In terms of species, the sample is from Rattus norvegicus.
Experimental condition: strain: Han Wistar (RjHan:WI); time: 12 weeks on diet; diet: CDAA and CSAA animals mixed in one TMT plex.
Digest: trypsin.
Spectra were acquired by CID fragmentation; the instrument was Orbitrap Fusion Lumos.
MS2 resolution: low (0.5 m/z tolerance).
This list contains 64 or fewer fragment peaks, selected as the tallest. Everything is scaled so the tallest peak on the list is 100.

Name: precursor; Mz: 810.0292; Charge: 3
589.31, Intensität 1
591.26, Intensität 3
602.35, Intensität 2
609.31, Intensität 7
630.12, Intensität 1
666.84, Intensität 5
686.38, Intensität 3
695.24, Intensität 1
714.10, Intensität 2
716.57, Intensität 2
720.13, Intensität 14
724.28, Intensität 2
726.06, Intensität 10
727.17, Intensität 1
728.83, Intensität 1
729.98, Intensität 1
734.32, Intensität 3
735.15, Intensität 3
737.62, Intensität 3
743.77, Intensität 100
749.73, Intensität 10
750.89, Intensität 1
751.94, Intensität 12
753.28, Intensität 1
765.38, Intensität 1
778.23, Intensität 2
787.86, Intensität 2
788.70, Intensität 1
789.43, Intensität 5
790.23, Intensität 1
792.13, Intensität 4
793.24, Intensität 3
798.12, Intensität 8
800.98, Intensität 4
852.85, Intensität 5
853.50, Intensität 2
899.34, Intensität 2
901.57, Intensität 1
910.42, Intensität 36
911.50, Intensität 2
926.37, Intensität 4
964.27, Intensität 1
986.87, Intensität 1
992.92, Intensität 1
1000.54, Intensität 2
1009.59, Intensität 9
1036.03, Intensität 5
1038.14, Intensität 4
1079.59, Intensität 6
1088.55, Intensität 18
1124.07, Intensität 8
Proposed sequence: (tmt)-ETEAHVC(cam)FEGLDSDPTGTAY (confidence 99%)
Modifications: a TMT 6/10/11-plex tag on the N-terminus and carbamidomethylation on C7
Formula: C101[13C]4H155N24[15N]O39S
Theoretical neutral mass: 2427.0739 Da
Mass error: -3.4 ppm
Bond coverage: 8 of 19
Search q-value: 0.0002
Source protein: Sulfite oxidase, mitochondrial (Suox, Q07116)
Residues: 312-331
Taxon: Rattus norvegicus
Cleavage: one end was not made by the enzyme
Residues whose order the peaks leave open: E1-E9, G10-L11, D12-S13, P15-T16
Fragment ions:
ion	m/z
y(6)-H2O	591.26
y(6)	609.31
b(9)²⁺	666.84
y(7)	724.28
b(11)²⁺	751.94
b(13)²⁺	852.85
b(14)²⁺	910.42
y(9)	926.37
b(16)²⁺	1009.59
b(17)²⁺	1038.14
b(18)²⁺	1088.55
b(19)²⁺	1124.07